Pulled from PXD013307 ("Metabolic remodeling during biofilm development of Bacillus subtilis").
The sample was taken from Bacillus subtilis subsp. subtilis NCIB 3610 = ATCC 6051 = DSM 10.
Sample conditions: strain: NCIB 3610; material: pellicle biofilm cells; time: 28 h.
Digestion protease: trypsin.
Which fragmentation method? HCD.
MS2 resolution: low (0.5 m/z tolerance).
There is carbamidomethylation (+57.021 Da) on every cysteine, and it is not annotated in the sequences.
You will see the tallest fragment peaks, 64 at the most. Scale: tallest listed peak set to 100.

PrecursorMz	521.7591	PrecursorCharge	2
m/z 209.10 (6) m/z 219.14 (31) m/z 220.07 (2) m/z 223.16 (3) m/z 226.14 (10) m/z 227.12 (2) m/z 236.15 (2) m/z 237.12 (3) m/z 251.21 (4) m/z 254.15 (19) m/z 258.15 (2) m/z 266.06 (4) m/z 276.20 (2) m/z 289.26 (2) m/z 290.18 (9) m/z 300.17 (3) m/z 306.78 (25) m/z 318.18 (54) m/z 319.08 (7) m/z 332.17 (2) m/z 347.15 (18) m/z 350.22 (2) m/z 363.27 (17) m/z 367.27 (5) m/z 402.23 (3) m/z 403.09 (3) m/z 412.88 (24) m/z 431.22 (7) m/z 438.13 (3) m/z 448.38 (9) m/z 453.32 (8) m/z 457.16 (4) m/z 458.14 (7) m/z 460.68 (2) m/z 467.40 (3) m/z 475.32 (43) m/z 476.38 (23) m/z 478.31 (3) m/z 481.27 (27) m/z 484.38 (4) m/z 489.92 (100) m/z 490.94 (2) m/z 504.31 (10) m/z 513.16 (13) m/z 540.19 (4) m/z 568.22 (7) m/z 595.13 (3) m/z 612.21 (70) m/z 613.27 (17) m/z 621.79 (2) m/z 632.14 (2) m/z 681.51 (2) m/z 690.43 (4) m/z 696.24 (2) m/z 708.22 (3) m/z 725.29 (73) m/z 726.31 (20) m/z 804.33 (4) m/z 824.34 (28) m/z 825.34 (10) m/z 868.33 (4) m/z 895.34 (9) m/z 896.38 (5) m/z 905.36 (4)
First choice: M[Oxidation]AVLHQGDR
Reliability: confident, 99%
PTMs: oxidation on M1
Calculated mass: 1041.5026 Da
Mass error: +1.0 ppm
Cleavages seen: 7 of 8
Source protein: Alkanesulfonate monooxygenase (ssuD, P40402)
Organism: Bacillus subtilis
Measured neutral mass: 1041.504 Da
Interpreted peaks: y6 = 725.29 | y5 = 612.21 | b3 = 318.18 | y4 = 475.32 | b2 = 219.14 | y7 = 824.34 | y5²⁺ = 306.78 | y7²⁺ = 412.88 | y6+i = 726.31 | y3 = 347.15 | y5+i = 613.27 | y6²⁺ = 363.27 | y7+i = 825.34 | y8²⁺ = 448.38 | y2 or a3 = 290.18 | y8 = 895.34 | y4-NH3 = 458.14 | b5 = 568.22 | b4 = 431.22 | y8+i = 896.38 | b8 = 868.33 | y4-H2O = 457.16 | b3-H2O = 300.17 | b6 = 696.24